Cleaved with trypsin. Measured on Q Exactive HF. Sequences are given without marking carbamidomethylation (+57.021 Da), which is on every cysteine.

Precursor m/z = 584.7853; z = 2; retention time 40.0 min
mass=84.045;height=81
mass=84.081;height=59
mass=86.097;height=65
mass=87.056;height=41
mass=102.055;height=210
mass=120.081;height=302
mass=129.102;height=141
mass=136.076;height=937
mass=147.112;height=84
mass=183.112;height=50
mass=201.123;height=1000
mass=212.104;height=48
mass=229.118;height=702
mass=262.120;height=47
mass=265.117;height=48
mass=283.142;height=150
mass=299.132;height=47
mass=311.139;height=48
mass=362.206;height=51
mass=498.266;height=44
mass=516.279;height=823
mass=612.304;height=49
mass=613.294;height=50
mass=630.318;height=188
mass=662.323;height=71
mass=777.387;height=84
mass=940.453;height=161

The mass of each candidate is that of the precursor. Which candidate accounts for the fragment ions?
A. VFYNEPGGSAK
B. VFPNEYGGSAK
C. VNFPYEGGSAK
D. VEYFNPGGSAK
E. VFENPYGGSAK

D fits best.

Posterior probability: 0.99
Labelled peaks:
84.05 → E-H2O immonium
84.08 → K-NH3 immonium
87.06 → N immonium
102.06 → E immonium
120.08 → F immonium
129.10 → y1-H2O
136.08 → Y immonium
147.11 → y1
201.12 → a2
212.10 → internal-NP
229.12 → b2
262.12 → internal-FN
283.14 → internal-YF-CO
311.14 → internal-YF
362.21 → y4
498.27 → y6-H2O
516.28 → y6
612.30 → y7-H2O
613.29 → y7-NH3
630.32 → y7
777.39 → y8
940.45 → y9